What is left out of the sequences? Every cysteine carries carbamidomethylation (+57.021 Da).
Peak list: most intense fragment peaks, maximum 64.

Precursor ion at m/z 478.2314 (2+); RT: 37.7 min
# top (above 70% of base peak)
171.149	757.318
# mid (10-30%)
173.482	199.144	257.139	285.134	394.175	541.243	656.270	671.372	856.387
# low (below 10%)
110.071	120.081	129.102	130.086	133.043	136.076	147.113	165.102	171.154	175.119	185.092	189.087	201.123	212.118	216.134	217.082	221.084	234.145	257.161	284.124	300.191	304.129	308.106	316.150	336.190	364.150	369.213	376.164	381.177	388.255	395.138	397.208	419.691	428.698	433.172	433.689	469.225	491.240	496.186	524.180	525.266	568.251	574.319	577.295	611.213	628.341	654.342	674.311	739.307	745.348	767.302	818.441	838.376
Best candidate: VVTDFCSK
Conf.: confident, 99%
PTMs: only the fixed ones
Chemical formula: C41H66N10O14S
Matched intensity: 72%
Cleavages seen: 7 of 7
Order not shown by the fragments: none
Fragment ions:
147.113	y1
234.145	y2
394.175	y3
541.243	y4
656.270	y5
757.318	y6
856.387	y7
428.698	y7²⁺
199.144	b2
300.191	b3
129.102	y1-H2O
130.086	y1-NH3
216.134	y2-H2O
376.164	y3-H2O
739.307	y6-H2O
838.376	y7-H2O
419.691	y7-H2O²⁺
397.208	b4-H2O
171.149	a2
469.225	precursor-H2O²⁺
189.087	int. TD-CO
201.123	int. VT
217.082	int. TD
308.106	int. FC
316.150	int. VTD
364.150	int. TDF
395.138	int. FCS
524.180	int. TDFC
120.081	Imm-F
133.043	Imm-C(cam)

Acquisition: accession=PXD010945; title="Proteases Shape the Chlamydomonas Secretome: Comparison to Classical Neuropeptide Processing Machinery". Taxonomy: Chlamydomonas reinhardtii. The proteins underwent trypsin digestion. Acquisition details: instrument Orbitrap Fusion, fragmentation HCD.